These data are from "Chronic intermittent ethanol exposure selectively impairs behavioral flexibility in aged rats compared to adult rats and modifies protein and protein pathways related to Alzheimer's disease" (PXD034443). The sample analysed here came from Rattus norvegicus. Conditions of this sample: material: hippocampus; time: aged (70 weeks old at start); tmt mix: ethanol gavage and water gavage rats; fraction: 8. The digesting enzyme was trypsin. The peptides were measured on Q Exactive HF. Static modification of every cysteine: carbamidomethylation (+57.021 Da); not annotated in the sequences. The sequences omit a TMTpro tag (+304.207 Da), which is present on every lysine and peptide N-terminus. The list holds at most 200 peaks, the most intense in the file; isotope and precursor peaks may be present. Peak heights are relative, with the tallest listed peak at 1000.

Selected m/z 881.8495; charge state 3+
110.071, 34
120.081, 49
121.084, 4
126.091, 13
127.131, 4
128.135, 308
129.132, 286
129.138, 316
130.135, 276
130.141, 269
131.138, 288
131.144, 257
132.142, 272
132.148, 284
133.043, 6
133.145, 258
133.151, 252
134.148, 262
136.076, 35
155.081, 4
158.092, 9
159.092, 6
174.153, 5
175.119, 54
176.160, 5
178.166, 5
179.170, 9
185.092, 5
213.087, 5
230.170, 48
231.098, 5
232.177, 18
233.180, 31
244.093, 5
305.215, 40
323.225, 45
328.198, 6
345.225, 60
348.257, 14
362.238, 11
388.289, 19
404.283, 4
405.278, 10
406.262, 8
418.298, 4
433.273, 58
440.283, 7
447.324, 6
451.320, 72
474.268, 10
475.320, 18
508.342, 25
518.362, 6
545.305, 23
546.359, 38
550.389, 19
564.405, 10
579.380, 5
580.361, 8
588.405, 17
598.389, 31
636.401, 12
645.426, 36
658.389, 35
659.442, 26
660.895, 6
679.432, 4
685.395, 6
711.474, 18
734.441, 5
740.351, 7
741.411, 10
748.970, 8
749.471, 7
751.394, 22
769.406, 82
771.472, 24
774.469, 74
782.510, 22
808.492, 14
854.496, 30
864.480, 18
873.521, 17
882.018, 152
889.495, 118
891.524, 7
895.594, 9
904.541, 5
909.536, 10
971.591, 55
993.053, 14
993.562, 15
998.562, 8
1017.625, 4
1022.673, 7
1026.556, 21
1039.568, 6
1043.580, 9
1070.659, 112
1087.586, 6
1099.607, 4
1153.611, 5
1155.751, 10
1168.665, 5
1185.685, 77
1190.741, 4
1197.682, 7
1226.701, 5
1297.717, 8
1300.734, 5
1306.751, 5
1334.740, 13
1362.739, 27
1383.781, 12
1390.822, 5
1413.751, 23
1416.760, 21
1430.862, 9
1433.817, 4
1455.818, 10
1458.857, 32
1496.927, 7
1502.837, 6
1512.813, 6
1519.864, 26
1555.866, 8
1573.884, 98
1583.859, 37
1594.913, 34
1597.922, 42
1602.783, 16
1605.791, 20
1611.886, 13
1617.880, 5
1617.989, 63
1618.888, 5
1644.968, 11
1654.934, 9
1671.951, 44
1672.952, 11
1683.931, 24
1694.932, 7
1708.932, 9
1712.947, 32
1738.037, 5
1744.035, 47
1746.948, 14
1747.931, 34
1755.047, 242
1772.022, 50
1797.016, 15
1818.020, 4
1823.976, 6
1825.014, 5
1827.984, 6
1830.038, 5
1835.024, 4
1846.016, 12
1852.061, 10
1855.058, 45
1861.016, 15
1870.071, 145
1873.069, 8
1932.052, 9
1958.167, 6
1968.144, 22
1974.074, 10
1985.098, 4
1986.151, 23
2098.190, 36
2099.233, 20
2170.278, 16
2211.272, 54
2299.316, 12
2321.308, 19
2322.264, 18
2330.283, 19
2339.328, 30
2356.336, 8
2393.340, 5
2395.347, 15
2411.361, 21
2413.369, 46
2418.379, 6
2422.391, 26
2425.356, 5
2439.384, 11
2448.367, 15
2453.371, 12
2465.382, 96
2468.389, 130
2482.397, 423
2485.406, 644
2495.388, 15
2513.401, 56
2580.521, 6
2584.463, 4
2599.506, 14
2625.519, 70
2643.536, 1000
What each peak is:
mz,ion
175.119,y1 +R
345.225,y3 +GL
474.268,y4 +E
545.305,y5 +A
658.389,y6 +L
771.472,y7 +L
971.591,y9 +VT
1070.659,y10 +V
1185.685,y11 +D
1617.989,y12 +K
1755.047,y13 +H
1870.071,y14 +D
1985.098,y15 +D
993.053,y15²⁺
2098.190,y16 +L
2211.272,y17 +L
433.273,b1 +Q
546.359,b2 +L
659.442,b3 +L
774.469,b4 +D
889.495,b5 +D
1026.556,b6 +H
1458.857,b7 +K
1573.884,b8 +D
1772.022,b10 +VV
1873.069,b11 +T
1986.151,b12 +L
2099.233,b13 +L
2170.278,b14 +A
2299.316,b15 +E
2356.336,b16 +G
158.092,y1-NH3
328.198,y3-NH3
1168.665,y11-NH3
1852.061,y14-H2O
1555.866,b8-H2O
1654.934,b9-H2O
1855.058,b11-H2O
1968.144,b12-H2O
2339.328,b16-NH3
1226.701,b17-NH3²⁺
405.278,a1
518.362,a2
998.562,a6
1430.862,a7
1744.035,a10
1958.167,a12
2643.536,precursor
685.395,DHK internal
110.071,H immonium
305.215,intact tag
127.131,reporter ion
128.135,reporter ion
129.132,reporter ion
129.138,reporter ion
130.135,reporter ion
130.141,reporter ion
131.138,reporter ion
131.144,reporter ion
132.142,reporter ion
132.148,reporter ion
133.145,reporter ion
133.151,reporter ion
134.148,reporter ion
993.562,y15²⁺ isotope
Candidate sequences:
1. QLLDDHKDVVTLLAEGLR	0.99
Error: +0.5 ppm | Bonds covered: 17 of 17 | Protein: Branched-chain alpha-ketoacid dehydrogenase kinase (Bckdk, Q00972) | Protein positions: 157-174 | Order not shown by the fragments: none